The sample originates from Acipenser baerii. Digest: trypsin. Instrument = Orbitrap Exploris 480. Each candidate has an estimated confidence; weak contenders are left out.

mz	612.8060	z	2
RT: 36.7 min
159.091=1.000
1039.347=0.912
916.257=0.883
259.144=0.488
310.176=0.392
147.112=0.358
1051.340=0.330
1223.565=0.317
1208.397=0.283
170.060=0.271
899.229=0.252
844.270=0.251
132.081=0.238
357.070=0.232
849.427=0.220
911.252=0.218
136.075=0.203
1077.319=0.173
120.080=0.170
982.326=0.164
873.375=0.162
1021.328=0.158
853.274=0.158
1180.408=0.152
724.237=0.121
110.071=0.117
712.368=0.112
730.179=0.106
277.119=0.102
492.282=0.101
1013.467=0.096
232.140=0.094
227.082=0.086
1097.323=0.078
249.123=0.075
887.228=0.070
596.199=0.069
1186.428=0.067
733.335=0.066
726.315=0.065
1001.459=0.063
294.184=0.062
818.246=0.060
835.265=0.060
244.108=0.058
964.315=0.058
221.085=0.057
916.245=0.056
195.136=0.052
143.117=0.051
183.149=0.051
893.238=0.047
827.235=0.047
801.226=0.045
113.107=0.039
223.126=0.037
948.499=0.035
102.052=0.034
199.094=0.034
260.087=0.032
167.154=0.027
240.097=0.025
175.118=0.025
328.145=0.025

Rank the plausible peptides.
FEVHGYPTFK (prob. 99%)

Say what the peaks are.
y1 = 147.112; y2 = 294.184; y4 = 492.282; y6 = 712.368; y7 = 849.427; y8 = 948.499; b2 = 277.119; b6 = 733.335; a2 = 249.123; Imm-H = 110.071; Imm-F = 120.080; Imm-Y = 136.075

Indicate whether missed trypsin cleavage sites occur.
Zero missed sites.

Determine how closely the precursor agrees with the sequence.
theoretical_mz=612.8060; error=-0.1 ppm.

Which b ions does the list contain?
b2 and b6.

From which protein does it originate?
protein disulfide-isomerase (EOD39_13720, A0A444UHX2, Acipenser ruthenus), residues 127 to 136.